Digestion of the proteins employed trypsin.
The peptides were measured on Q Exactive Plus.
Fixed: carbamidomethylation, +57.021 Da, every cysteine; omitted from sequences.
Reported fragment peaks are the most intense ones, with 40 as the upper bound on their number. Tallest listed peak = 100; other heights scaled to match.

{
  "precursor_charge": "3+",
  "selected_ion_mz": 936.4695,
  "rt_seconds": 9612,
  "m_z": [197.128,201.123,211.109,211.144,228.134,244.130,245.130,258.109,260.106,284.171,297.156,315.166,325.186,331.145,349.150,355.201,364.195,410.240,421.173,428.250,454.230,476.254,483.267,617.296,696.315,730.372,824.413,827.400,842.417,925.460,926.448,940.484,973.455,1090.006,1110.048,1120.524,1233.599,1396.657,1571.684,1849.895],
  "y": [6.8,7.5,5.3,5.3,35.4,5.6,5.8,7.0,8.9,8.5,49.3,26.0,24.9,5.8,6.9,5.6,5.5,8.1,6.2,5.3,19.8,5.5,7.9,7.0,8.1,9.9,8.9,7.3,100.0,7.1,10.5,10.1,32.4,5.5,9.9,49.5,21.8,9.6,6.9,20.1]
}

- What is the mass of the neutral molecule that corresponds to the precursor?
  The neutral mass is 2806.387 Da, from (m/z − 1.00728) × 3.

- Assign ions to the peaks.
  284.171 is y2 +HK; 483.267 is y4 +QA; 842.417 is y7 +PFD; 973.455 is y8 +M; 1120.524 is y9 +F; 1233.599 is y10 +L; 1396.657 is y11 +Y; 827.400 is y13^2 +QE; 1849.895 is y15 +PV; 925.460 is y15^2; 228.134 is b2 +LN; 315.166 is b3 +S; 428.250 is b4 +I; 824.413 is y7-18; 211.109 is b2-17; 297.156 is b3-18; 410.240 is b4-18; 940.484 is b9-18; 197.128 is internal-PV; 201.123 is internal-SI; 211.144 is internal-LP; 245.130 is internal-IM; 258.109 is internal-QE; 260.106 is internal-MQ; 325.186 is internal-PVQ; 331.145 is internal-MQA; 421.173 is internal-QEY; 454.230 is internal-PVQE; 617.296 is internal-PVQEY; 730.372 is internal-PVQEYL

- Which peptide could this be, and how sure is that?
  1. LNSIMQASLPVQEYLFMPFDQAHK	99%

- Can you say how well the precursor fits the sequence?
  A theoretical m/z of 936.4680 puts the error at +1.6 ppm.

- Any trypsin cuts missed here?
  The peptide contains none.

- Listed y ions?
  y2, y4, y7, y8, y9, y10, y11, y13 and y15.